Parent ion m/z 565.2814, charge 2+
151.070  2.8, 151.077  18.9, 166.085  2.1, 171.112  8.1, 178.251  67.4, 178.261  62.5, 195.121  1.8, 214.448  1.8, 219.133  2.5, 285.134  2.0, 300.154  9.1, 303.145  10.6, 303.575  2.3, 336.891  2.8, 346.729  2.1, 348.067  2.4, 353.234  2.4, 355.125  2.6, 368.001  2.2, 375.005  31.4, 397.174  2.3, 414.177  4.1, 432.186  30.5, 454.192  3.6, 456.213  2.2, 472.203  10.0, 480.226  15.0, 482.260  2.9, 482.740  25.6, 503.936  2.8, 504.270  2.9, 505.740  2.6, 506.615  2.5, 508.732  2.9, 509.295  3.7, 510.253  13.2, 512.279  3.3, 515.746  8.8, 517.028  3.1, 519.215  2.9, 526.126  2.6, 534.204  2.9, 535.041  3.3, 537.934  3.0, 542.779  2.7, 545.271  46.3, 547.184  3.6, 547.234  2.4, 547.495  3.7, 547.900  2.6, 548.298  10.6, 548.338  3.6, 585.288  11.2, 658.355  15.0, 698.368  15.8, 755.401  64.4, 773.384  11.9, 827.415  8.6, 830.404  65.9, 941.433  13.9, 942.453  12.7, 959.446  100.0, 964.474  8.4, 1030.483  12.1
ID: VAEGDLIEHF
Match confidence: 0.99
Modified residues: none
Molecular formula: C51H76N12O17
Error: +2.7 ppm
Bond coverage: 9 of 9
Protein: Heterogeneous nuclear ribonucleoprotein A0 (HNRNPA0, Q13151)
Protein's organism: Homo sapiens
Order not shown by the fragments: none
Marked peaks:
mz,ion
166.085,y(1)+
171.112,b(2)+
285.134,y(2)-H2O+
300.154,b(3)+
303.145,y(2)+
414.177,y(3)-H2O+
432.186,y(3)+
454.192,b(5)-H2O+
472.203,b(5)+
480.226,y(8)++
482.740,b(9)++
515.746,y(9)++
545.271,y(4)+
585.288,b(6)+
658.355,y(5)+
698.368,b(7)+
773.384,y(6)+
827.415,b(8)+
830.404,y(7)+
941.433,y(8)-H2O+
959.446,y(8)+
964.474,b(9)+
1030.483,y(9)+

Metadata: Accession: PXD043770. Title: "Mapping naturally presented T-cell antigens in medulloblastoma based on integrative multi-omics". The sample originates from Homo sapiens. Conditions of this sample: material: brain tumor tissue; clinical group: medulloblastoma; extract: HLA class I immunoprecipitation (W6/32). No protease step here; the peptides were measured undigested. Precursors were fragmented using CID; instrument: Orbitrap Fusion Lumos.